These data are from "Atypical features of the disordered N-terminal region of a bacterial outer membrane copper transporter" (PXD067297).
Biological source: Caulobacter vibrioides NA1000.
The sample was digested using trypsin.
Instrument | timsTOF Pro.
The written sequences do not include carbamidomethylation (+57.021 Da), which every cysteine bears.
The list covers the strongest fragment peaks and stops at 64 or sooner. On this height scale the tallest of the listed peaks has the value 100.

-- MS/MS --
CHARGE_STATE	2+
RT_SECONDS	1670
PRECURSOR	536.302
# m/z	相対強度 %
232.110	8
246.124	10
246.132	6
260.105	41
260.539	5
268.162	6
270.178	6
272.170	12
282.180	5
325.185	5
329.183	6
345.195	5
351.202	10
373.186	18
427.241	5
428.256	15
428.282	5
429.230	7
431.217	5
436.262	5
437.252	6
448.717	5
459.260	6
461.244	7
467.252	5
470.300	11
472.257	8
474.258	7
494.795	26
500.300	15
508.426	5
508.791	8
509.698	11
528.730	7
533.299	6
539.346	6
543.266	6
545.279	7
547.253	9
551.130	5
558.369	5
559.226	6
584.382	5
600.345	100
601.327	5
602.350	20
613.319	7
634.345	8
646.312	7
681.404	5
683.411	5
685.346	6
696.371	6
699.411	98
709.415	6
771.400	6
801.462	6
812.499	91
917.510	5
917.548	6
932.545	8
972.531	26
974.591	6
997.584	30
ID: VCIVTAGVPR
Match confidence: 0.99
Calculated monoisotopic mass: 1070.5907 Da | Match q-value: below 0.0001 | Protein's organism: Caulobacter vibrioides | Measured neutral mass: 1070.589 Da | Cleavage: one end was not made by the enzyme | Residues whose order the peaks leave open: T5-A6, G7-V8, P9-R10
Explained peaks: 600.345 [y6], 699.411 [y7], 812.499 [y8], 260.105 [b2], 972.531 [y9], 373.186 [b3], 428.256 [y4], 272.170 [y2], 472.257 [b4], 232.110 [a2], 329.183 [VTAG internal], 681.404 [y7-H2O], 325.185 [AGVP internal], 345.195 [a3]